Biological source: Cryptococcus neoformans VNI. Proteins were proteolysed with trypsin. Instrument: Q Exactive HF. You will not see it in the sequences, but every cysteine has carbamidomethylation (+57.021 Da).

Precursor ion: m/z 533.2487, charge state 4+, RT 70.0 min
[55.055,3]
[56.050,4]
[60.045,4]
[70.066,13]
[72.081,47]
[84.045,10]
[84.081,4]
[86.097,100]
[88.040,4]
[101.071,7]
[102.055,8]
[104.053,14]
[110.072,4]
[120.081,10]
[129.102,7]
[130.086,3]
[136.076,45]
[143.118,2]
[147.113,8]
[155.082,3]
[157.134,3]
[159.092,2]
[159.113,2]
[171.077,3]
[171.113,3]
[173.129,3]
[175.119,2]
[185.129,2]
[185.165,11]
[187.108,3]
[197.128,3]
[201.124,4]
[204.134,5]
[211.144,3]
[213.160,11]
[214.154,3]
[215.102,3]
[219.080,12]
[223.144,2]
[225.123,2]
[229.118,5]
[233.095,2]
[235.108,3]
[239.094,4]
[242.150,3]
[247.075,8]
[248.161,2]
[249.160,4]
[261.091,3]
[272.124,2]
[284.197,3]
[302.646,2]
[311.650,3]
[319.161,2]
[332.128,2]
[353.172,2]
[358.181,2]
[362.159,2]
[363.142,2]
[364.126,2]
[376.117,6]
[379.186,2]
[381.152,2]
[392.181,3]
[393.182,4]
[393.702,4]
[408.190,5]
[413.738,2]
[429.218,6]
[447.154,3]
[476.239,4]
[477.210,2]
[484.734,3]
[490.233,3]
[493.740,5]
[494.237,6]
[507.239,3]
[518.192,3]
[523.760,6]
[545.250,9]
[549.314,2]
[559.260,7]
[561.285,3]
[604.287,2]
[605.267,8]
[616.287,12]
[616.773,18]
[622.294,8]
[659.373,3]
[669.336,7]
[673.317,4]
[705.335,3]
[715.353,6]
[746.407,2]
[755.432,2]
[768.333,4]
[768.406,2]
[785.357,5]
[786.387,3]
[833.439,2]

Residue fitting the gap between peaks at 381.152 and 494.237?
The residue mass of leucine or isoleucine (L/I) is 113.084, which matches the gap of 113.085.

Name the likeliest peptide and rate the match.
QDHLQYLDMEAAVAHCTK
How sure: secure
Other possibilities: -

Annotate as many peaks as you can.
86.097 immonium L/I; 72.081 immonium V; 136.076 immonium Y; 616.773 y11++; 104.053 immonium M; 219.080 internal DM-CO; 616.287 y5; 84.045 immonium E-H2O; 545.250 y4; 622.294 b5; 102.055 immonium E; 147.113 y1; 605.267 b5-NH3; 247.075 internal DM; 129.102 y1-H2O; 101.071 a1; 559.260 y10++; 376.117 internal DME; 494.237 b4; 429.218 y8++; 715.353 y6; 408.190 y3; 229.118 internal LD; 493.740 y9++; 785.357 b6; 201.124 internal LD-CO; 110.072 immonium H; 768.333 b6-NH3; 393.702 y7++; 393.182 b6++; 673.317 y12++; 84.081 immonium K-NH3; 88.040 immonium D; 214.154 internal LQ-CO; 261.091 internal ME; 484.734 y9-H2O++; 786.387 y7; 392.181 internal YLD; 242.150 internal LQ; 130.086 y1-NH3; 447.154 internal DMEA; 311.650 b5++; 171.113 internal AV; 507.239 b8++; 604.287 b5-H2O; 143.118 internal AV-CO; 381.152 b3; 477.210 b4-NH3; 363.142 b3-H2O; 272.124 internal EAA; 233.095 internal ME-CO; 302.646 b5-H2O++; 332.128 internal MEA; 358.181 y6++; 248.161 y2; 364.126 b3-NH3